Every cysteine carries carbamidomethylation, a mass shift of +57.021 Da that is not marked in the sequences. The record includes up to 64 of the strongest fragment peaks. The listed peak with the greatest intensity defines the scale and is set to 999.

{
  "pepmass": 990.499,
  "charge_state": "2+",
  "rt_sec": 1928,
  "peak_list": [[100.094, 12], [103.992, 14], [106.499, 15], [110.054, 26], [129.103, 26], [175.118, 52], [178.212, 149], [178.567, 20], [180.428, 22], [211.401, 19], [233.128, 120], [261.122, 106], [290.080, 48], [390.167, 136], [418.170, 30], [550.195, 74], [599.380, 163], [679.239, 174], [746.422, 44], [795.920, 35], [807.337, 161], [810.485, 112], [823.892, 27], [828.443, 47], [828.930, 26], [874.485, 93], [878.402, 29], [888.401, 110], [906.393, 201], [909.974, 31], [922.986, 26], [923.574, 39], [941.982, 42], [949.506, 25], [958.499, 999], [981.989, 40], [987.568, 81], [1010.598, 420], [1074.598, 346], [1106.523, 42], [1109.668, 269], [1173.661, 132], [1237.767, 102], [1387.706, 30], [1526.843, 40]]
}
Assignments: 175.12 [y1], 599.38 [y5], 746.42 [y6], 874.49 [y7], 987.57 [y8], 1074.60 [y9], 1173.66 [y10], 795.92 [y13++], 941.98 [y15++], 261.12 [b2], 390.17 [b3], 550.20 [b4], 679.24 [b5], 807.34 [b6], 906.39 [b7], 1106.52 [b9], 810.49 [y7-CH4SO], 923.57 [y8-CH4SO], 1010.60 [y9-CH4SO], 1109.67 [y10-CH4SO], 1237.77 [y11-CH4SO], 1526.84 [y13-CH4SO], 909.97 [y15-CH4SO++], 888.40 [b7-H2O], 233.13 [a2], 878.40 [a7], 958.50 [precursor-CH4SO++], 981.99 [precursor-NH3++], 290.08 [int. EC], 418.17 [int. CEK]
Candidates, best first:
#1 PYECEKVSIQM(ox)PTIIR - very high
Chemical formula: C86H142N22O27S2
Explained intensity: 90%
Bond coverage: 12 of 15
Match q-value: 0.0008
Measured neutral mass: 1978.983 Da
Order not shown by the fragments: P12-I15

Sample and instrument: Instrument and fragmentation method: Orbitrap Fusion ETD, HCD. Source: synthetic peptides.